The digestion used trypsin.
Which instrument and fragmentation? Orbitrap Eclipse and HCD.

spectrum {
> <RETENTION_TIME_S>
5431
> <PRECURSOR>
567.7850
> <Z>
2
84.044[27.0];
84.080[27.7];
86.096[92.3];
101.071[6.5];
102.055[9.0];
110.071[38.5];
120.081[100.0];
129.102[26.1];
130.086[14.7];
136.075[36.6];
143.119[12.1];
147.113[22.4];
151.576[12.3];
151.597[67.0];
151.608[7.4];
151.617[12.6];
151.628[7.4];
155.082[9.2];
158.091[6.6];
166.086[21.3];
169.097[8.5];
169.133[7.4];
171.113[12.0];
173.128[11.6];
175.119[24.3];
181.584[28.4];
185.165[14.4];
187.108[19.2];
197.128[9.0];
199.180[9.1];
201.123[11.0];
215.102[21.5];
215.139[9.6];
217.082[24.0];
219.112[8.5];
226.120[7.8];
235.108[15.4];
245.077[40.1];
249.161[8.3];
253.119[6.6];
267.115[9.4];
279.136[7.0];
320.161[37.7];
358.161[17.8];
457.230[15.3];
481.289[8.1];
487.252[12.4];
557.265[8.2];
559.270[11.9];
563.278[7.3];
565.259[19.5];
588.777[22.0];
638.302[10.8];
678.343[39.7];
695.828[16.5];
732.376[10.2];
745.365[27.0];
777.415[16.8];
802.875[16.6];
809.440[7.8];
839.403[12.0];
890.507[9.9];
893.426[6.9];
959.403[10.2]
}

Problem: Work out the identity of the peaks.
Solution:
m/z 175.119: y1
m/z 565.259: y4
m/z 678.343: y5
m/z 777.415: y6
m/z 245.077: b2
m/z 358.161: b3
m/z 457.230: b4
m/z 158.091: y1-NH3
m/z 217.082: a2
m/z 559.270: p-NH3^2+
m/z 84.044: immonium E-H2O
m/z 86.096: immonium L/I
m/z 101.071: immonium Q
m/z 102.055: immonium E

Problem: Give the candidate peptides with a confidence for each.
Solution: DELVLMMQR
Conf.: 0.99
Next best: none